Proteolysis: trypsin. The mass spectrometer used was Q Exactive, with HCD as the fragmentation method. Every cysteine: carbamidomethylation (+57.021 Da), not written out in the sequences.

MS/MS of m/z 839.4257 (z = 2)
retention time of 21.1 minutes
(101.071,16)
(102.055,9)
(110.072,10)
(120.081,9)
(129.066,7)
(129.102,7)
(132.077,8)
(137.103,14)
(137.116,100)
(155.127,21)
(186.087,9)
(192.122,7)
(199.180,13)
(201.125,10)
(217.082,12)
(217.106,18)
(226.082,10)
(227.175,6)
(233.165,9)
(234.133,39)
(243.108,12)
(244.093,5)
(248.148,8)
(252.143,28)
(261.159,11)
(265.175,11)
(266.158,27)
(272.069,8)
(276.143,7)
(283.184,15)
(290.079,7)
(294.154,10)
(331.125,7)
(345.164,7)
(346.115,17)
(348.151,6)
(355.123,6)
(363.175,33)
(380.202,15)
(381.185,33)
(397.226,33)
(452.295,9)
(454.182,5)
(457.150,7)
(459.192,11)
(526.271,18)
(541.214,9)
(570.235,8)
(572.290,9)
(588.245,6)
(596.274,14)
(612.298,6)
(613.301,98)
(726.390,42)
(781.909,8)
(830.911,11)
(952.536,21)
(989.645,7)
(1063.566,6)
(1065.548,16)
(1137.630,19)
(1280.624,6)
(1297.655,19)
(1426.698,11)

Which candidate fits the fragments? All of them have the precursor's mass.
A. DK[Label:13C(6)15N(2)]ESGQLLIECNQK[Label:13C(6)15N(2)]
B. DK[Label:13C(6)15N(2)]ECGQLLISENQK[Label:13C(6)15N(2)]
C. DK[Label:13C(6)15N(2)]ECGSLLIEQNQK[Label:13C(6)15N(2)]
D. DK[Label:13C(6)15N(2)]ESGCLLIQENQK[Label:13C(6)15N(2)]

DK[Label:13C(6)15N(2)]ECGQLLISENQK[Label:13C(6)15N(2)], choice B.

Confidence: 0.99
Annotated peaks:
m/z 137.116: y1-H2O
m/z 613.301: y5
m/z 726.390: y6
m/z 234.133: b2-H2O
m/z 397.226: y3
m/z 363.175: b3-H2O
m/z 381.185: b3
m/z 252.143: b2
m/z 266.158: y2-NH3
m/z 952.536: y8
m/z 155.127: y1
m/z 1137.630: y10
m/z 1297.655: y11
m/z 526.271: y4
m/z 346.115: internal CGQ
m/z 1065.548: b9
m/z 101.071: imm Q
m/z 283.184: y2
m/z 380.202: y3-NH3
m/z 596.274: y5-NH3
m/z 199.180: internal LL-CO
m/z 243.108: internal NQ
m/z 217.082: internal SE
m/z 830.911: prec-NH3++
m/z 1426.698: y12
m/z 265.175: y2-H2O
m/z 226.082: internal EN-H2O
m/z 102.055: imm E
m/z 541.214: b4
m/z 186.087: internal GQ
m/z 272.069: internal EC-H2O
m/z 781.909: y13++
m/z 331.125: internal SEN
m/z 290.079: internal EC
m/z 227.175: internal LL
m/z 1280.624: y11-NH3
m/z 1063.566: y9-NH3
m/z 244.093: internal EN